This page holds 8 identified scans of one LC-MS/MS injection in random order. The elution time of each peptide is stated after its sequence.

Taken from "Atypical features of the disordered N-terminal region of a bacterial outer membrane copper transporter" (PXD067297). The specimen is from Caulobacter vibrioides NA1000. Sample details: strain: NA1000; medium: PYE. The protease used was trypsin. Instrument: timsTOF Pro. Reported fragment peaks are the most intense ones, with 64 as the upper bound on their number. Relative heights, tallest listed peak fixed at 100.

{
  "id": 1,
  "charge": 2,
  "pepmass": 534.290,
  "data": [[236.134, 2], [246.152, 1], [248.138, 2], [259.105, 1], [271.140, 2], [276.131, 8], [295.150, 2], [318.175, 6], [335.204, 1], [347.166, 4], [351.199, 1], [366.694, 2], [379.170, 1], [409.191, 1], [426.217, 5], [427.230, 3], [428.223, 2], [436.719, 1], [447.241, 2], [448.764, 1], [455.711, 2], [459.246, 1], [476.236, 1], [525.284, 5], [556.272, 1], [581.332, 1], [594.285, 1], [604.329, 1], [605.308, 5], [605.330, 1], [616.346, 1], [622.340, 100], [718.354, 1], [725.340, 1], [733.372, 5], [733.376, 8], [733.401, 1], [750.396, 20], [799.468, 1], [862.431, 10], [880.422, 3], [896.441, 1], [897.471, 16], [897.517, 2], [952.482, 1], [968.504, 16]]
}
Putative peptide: VAFQPVNHR 99%
Identified fragments:
| m/z | ion |
|---|---|
| 248.14 | int(FQ-CO) |
| 276.13 | int(FQ) |
| 295.15 | y(2)-NH3 |
| 318.18 | b(3) |
| 409.19 | y(3)-NH3 |
| 426.22 | y(3) |
| 428.22 | b(4)-H2O |
| 447.24 | b(8)(2+) |
| 476.24 | y(8)-NH3(2+) |
| 525.28 | y(4) |
| 605.31 | y(5)-NH3 |
| 622.34 | y(5) |
| 733.37 | y(6)-NH3 |
| 750.40 | y(6) |
| 897.47 | y(7) |
| 968.50 | y(8) |
Retention time: 19.6 min

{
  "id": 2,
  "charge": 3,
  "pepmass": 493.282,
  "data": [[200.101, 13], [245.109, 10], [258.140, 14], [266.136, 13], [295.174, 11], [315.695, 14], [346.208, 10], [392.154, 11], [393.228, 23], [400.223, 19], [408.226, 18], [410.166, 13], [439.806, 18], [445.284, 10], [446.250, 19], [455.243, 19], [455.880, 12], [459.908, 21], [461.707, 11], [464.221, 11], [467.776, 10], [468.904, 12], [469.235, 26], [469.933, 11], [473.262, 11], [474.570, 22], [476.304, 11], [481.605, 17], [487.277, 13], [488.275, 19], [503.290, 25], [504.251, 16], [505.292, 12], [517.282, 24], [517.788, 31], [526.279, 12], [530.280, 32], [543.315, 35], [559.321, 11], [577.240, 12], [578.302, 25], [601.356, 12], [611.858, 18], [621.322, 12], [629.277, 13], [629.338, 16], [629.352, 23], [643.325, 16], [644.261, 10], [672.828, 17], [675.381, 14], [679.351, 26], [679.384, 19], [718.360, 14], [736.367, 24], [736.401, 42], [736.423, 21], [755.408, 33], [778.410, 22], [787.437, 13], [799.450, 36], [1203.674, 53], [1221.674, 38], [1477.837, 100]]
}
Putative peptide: AALHHVLGPHVAQK 99%
Identified fragments:
| m/z | ion |
|---|---|
| 258.14 | y(2)-NH3 |
| 346.21 | y(3) |
| 393.23 | b(4) |
| 445.28 | y(4) |
| 487.28 | precursor-H2O(3+) |
| 517.28 | b(10)(2+) |
| 517.79 | b(10)(2+)+i |
| 530.28 | b(5) |
| 543.32 | y(10)(2+) |
| 601.36 | a(6) |
| 629.35 | b(6) |
| 679.38 | y(6) |
| 736.40 | y(7) |
| 799.45 | b(8) |
| 1203.67 | b(12) |
| 1477.84 | precursor |
Retention time: 17.2 min

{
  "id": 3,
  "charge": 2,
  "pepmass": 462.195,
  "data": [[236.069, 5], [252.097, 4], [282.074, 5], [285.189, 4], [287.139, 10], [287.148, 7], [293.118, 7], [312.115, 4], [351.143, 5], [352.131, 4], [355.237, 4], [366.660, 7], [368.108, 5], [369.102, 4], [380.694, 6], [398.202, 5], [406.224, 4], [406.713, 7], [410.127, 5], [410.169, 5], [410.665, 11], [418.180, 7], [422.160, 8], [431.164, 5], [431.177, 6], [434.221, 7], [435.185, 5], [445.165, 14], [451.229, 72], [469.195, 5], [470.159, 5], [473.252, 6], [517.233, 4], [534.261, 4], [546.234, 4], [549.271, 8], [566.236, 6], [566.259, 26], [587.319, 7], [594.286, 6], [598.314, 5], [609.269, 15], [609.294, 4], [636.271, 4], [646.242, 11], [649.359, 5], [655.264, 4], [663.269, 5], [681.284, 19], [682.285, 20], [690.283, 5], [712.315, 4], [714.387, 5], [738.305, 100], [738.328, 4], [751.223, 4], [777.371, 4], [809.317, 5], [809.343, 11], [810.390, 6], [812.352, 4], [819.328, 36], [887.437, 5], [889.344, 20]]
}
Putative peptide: NAGDDFRE 99%
Identified fragments:
| m/z | ion |
|---|---|
| 287.14 | y(2)-NH3 |
| 451.23 | y(3) |
| 566.26 | y(4) |
| 663.27 | y(5)-H2O |
| 681.28 | y(5) |
| 738.31 | y(6) |
| 809.34 | y(7) |
Retention time: 16.7 min

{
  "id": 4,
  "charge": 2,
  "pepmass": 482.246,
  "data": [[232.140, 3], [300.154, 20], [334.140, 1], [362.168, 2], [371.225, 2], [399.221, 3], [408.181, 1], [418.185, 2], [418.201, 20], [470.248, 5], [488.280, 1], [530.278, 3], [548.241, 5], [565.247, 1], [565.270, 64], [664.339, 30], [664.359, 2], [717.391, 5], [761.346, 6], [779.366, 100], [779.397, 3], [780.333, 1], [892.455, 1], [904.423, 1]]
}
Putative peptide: AIDVFGEGR 99%
Identified fragments:
| m/z | ion |
|---|---|
| 232.14 | y(2) |
| 300.15 | b(3) |
| 334.14 | int(FGE) |
| 362.17 | int(DVF) |
| 371.23 | a(4) |
| 399.22 | b(4) |
| 418.20 | y(4) |
| 548.24 | y(5)-NH3 |
| 565.27 | y(5) |
| 664.34 | y(6) |
| 779.37 | y(7) |
| 892.46 | y(8) |
Retention time: 29.4 min

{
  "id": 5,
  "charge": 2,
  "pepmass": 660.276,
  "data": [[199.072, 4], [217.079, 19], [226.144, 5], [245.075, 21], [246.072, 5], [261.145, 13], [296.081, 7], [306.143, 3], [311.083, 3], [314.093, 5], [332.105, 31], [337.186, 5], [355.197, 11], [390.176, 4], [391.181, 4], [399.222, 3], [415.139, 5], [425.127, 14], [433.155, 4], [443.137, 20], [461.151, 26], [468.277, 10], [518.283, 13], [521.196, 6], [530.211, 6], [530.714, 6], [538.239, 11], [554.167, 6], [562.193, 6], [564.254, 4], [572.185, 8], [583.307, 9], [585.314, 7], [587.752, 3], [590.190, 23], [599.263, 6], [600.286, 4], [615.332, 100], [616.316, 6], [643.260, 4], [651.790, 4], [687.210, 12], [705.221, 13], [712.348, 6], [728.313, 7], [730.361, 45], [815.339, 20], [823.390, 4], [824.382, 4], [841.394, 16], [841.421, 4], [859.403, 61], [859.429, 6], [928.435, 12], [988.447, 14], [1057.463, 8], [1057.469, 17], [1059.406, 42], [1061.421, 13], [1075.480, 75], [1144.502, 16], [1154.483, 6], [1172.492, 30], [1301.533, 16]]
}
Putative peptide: DESEEDPKEIE 99%
Identified fragments:
| m/z | ion |
|---|---|
| 217.08 | a(2) |
| 245.08 | b(2) |
| 261.15 | y(2) |
| 314.09 | b(3)-H2O |
| 332.11 | b(3) |
| 337.19 | int(PKE-H2O) |
| 355.20 | int(PKE) |
| 433.16 | a(4) |
| 443.14 | b(4)-H2O |
| 461.15 | b(4) |
| 518.28 | y(4) |
| 521.20 | b(9)-H2O(2+) |
| 530.21 | b(9)(2+) |
| 530.71 | b(9)(2+)+i |
| 538.24 | y(9)(2+) |
| 572.19 | b(5)-H2O |
| 590.19 | b(5) |
| 615.33 | y(5) |
| 687.21 | b(6)-H2O |
| 705.22 | b(6) |
| 712.35 | y(6)-H2O |
| 730.36 | y(6) |
| 841.39 | y(7)-H2O |
| 859.40 | y(7) |
| 988.45 | y(8) |
| 1057.47 | y(9)-H2O |
| 1059.41 | b(9) |
| 1075.48 | y(9) |
| 1144.50 | a(10) |
| 1154.48 | b(10)-H2O |
| 1172.49 | b(10) |
Retention time: 17.9 min

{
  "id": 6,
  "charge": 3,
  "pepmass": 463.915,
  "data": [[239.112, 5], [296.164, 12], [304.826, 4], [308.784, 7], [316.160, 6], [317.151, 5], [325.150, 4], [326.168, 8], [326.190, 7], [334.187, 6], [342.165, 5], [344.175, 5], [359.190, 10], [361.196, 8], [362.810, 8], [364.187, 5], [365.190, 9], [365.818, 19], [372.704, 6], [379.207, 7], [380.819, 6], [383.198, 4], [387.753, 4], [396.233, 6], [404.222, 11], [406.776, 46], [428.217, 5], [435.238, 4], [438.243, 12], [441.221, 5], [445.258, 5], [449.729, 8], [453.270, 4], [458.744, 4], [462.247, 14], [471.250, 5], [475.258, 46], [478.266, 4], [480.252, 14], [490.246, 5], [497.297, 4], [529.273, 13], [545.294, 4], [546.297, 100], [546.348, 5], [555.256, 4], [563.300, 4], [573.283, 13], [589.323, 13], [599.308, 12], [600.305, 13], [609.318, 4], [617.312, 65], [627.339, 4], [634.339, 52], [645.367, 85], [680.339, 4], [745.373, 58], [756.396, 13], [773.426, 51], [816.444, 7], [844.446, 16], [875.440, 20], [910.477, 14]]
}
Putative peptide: HQLTHQVAAASAR 99%
Identified fragments:
| m/z | ion |
|---|---|
| 239.11 | int(TH) |
| 316.16 | y(3)-NH3 |
| 361.20 | b(3)-H2O |
| 364.19 | b(6)-H2O(2+) |
| 365.19 | int(HQV) |
| 379.21 | b(3) |
| 404.22 | y(4) |
| 449.73 | b(8)-NH3(2+) |
| 462.25 | b(4)-H2O |
| 475.26 | y(5) |
| 480.25 | b(4) |
| 529.27 | b(10)(2+) |
| 546.30 | y(6) |
| 599.31 | b(5)-H2O |
| 617.31 | b(5) |
| 645.37 | y(7) |
| 745.37 | b(6) |
| 756.40 | y(8)-NH3 |
| 773.43 | y(8) |
| 816.44 | a(7) |
| 844.45 | b(7) |
| 910.48 | y(9) |
Retention time: 14.2 min

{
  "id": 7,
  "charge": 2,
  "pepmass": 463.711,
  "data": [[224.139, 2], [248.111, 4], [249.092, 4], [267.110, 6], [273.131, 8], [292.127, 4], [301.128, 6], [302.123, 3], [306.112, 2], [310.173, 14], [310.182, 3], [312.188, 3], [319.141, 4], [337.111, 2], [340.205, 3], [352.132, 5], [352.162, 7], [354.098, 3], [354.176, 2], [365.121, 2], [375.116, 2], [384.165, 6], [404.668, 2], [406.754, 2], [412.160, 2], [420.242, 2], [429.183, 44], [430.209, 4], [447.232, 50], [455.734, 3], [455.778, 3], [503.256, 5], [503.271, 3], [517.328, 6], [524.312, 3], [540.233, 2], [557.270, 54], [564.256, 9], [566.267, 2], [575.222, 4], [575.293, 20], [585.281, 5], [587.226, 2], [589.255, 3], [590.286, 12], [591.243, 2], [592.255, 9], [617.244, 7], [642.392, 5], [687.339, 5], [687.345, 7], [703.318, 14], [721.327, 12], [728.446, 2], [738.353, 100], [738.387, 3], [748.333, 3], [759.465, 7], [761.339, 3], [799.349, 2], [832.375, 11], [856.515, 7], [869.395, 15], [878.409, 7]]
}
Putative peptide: GMYQHYK 98%
Identified fragments:
| m/z | ion |
|---|---|
| 273.13 | int(HY-CO) |
| 292.13 | int(YQ) |
| 301.13 | int(HY) |
| 310.17 | y(2) |
| 352.13 | b(3) |
| 429.18 | int(YQH) |
| 430.21 | y(3)-NH3 |
| 447.23 | y(3) |
| 575.29 | y(4) |
| 589.26 | a(5) |
| 617.24 | b(5) |
| 721.33 | y(5)-NH3 |
| 738.35 | y(5) |
| 869.40 | y(6) |
Retention time: 14.3 min

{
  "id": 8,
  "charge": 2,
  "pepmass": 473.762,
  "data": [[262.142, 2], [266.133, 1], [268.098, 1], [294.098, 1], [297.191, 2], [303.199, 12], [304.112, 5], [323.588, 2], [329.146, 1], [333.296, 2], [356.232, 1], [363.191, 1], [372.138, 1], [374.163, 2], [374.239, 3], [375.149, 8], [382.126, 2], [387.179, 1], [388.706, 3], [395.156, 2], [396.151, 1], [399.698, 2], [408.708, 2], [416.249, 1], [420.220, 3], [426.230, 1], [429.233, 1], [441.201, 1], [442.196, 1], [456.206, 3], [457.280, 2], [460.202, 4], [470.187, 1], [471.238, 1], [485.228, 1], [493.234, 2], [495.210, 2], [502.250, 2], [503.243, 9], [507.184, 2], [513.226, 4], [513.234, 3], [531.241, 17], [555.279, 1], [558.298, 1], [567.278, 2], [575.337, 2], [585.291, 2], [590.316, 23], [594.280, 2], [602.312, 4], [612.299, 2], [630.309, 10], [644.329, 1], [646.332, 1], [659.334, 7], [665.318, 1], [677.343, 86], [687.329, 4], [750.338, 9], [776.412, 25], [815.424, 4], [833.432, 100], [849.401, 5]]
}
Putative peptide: IGVSDTAVGK 99%
Identified fragments:
| m/z | ion |
|---|---|
| 303.20 | y(3) |
| 304.11 | int(SDT) |
| 374.24 | y(4) |
| 375.15 | int(SDTA) |
| 388.71 | y(8)(2+) |
| 408.71 | y(9)-NH3(2+) |
| 457.28 | y(5)-H2O |
| 555.28 | b(6)-H2O |
| 590.32 | y(6) |
| 644.33 | b(7) |
| 659.33 | y(7)-H2O |
| 677.34 | y(7) |
| 776.41 | y(8) |
| 815.42 | y(9)-H2O |
| 833.43 | y(9) |
Retention time: 20.5 min